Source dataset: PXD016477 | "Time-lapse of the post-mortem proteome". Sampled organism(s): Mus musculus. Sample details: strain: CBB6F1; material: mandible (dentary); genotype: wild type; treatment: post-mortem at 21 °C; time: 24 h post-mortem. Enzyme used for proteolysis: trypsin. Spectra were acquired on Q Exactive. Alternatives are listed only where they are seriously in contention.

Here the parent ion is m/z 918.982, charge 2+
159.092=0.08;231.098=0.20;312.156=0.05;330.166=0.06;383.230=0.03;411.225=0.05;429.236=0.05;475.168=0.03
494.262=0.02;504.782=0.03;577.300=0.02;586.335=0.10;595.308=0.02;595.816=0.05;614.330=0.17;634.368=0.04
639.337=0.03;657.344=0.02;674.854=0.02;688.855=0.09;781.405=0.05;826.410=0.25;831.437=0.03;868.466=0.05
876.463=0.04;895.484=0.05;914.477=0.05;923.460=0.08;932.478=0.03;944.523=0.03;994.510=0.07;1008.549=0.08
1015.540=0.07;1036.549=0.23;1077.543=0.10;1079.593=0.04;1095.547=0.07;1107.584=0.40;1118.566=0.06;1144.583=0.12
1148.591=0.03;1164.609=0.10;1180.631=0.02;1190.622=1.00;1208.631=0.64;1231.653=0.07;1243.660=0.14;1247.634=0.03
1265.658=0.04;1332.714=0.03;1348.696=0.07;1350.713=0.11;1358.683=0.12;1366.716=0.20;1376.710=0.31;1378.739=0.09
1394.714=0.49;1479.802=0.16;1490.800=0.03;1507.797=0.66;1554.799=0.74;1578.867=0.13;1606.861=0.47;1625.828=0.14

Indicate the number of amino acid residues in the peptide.
Its length is 16 residues.

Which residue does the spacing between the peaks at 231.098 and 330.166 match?
The residue matching the gap of 99.068 is valine (V), residue mass 99.068.

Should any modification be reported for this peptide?
Nope.

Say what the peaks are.
y2 (231.10) | y3 (330.17) | b5 (614.33) | b7 (826.41) | b8 (923.46) | b9 (1036.55) | b10 (1107.58) | b11 (1208.63) | b12 (1394.71) | b13 (1507.80) | b14 (1606.86) | y3-H2O (312.16) | b11-H2O (1190.62) | b11-H2O++ (595.82) | b12-H2O (1376.71) | b12-H2O++ (688.86) | a5 (586.34) | a9 (1008.55) | a10 (1079.59) | a11 (1180.63) | a12 (1366.72) | a13 (1479.80) | a14 (1578.87) | internal-PIAT (383.23) | internal-PDPIA (494.26) | internal-PDPIAT (595.31) | imm. W (159.09)

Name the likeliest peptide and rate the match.
LYSLHPDPIATWLVPD (secure)

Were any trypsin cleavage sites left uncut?
No.